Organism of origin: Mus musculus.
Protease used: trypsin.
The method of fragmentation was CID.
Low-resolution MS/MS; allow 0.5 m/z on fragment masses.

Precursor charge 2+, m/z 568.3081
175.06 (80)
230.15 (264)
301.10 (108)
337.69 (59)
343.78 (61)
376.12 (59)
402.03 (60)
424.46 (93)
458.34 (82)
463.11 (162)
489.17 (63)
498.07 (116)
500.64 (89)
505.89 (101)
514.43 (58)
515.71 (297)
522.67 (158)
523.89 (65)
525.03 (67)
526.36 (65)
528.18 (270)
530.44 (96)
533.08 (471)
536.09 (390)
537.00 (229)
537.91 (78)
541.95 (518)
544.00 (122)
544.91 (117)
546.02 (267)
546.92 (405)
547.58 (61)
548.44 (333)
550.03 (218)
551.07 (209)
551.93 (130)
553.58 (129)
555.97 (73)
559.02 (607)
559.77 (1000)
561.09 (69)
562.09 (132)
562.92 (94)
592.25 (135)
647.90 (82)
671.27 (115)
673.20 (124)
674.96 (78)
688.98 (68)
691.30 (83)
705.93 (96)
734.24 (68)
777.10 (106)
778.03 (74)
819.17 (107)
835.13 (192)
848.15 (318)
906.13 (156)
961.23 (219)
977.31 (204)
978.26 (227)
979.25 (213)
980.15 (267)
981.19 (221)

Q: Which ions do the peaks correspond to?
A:
175.06  y1+
734.24  y7+
835.13  y8+
301.10  b1+
402.03  b2+
489.17  b3+
546.02  b4+
705.93  b5+
777.10  b6+
848.15  b7+
961.23  b8+
528.18  b4-H2O+
559.02  p-H2O++

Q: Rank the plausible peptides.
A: (+229.16)-ATSGC(+57.02)AAIR
Assignment confidence: very high, 99%

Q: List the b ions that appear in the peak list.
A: b1, b2, b3, b4, b5, b6, b7 and b8.

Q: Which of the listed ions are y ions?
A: y1, y7 and y8.